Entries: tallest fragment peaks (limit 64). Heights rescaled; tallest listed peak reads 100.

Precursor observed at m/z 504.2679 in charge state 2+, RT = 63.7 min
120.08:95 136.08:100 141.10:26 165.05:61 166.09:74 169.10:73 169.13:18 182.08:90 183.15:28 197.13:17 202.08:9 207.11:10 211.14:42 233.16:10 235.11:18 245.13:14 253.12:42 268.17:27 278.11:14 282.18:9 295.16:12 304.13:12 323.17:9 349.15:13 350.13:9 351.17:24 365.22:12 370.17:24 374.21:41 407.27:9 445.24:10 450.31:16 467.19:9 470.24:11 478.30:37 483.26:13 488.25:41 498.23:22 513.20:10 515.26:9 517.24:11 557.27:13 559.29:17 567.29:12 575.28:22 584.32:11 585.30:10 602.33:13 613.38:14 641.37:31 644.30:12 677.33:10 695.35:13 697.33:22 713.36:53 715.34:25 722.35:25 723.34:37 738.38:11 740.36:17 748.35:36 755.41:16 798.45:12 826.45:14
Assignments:
166.09,y_1 +F
253.12,y_2 +S
740.36,y_6
169.10,b_2 +AP
268.17,b_3 +V
365.22,b_4 +P
478.30,b_5 +L
641.37,b_6 +Y
755.41,b_7 +N
235.11,y_2-H2O
349.15,y_3-H2O
350.13,y_3-NH3
513.20,y_4-NH3
722.35,y_6-H2O
723.34,y_6-NH3
738.38,b_7-NH3
141.10,a_2
450.31,a_5
374.21,PLY internal
407.27,PVPL internal
488.25,PLYN internal
575.28,PLYNS internal
136.08,immonium Y
Leading candidate: APVPLYNSF
Confidence: 0.99
Formula: C49H70N10O13 | Calculated monoisotopic mass: 1006.5124 Da | Precursor mass error: +8.8 ppm | Matched intensity: 45% | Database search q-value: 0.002 | Protein match: Kynureninase (KYNU, Q16719) | Residues: 436-444 | Measured neutral mass: 1006.521 Da | Residues the ladder does not order: A1-P2

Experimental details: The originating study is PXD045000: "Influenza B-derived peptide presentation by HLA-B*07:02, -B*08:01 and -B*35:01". Species sampled: Homo sapiens. Conditions of this sample: strain: C1R.B*35:01; material: B-lymphoblastoid cells; genotype: transfected with HLA-B*35:01; treatment: uninfected; extract: HLA class I peptides immunopurified with W6/32 antibody; fraction: pool 3. Protease: none. Which instrument? Q Exactive.